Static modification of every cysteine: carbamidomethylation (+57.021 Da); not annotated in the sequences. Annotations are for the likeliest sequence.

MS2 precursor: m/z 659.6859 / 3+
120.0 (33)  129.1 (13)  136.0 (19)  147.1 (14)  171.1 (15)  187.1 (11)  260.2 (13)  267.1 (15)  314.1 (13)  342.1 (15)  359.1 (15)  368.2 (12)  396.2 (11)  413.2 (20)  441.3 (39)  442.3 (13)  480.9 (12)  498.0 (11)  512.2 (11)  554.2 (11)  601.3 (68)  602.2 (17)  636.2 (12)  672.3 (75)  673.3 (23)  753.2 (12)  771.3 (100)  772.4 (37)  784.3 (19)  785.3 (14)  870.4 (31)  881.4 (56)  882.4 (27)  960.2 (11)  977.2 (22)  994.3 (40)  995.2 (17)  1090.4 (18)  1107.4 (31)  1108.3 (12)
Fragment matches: y1 +K at 147.1 | y2 +L at 260.2 | y3 +V at 359.1 | y6 +GAN at 601.3 | y7 +A at 672.3 | y8 +V at 771.3 | y9 +V at 870.4 | b5 at 636.2 | b8 +DEN at 994.3 | b9 +L at 1107.4 | b9++ at 554.2 | y3-NH3 at 342.1 | b8-NH3 at 977.2 | b9-NH3 at 1090.4 | a2 at 267.1 | imm F at 120.0 | y6 M+1 at 602.2 | y7 M+1 at 673.3 | y8 M+1 at 772.4 | b8 M+1 at 995.2 | b9 M+1 at 1108.3
Plausible peptides:
  FFNNLDENLVVAGANVLK (confidence 0.99)
Modifications: none
Monoisotopic mass: 1976.0367 Da
Error: -0.4 ppm
Matched intensity: 65%
Bond coverage: 9 of 17
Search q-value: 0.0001
Species: Drosophila melanogaster
Measured neutral mass: 1976.036 Da
Stretches of unproven order: F1-L5, D6-N8, G13-N15

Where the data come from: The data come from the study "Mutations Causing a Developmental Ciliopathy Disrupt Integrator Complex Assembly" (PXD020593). The study's record names Drosophila melanogaster and Homo sapiens. Sample details: strain: S2. Proteins were digested with trypsin. Data were collected on Orbitrap Fusion. Fragment m/z values are accurate only to about 0.5.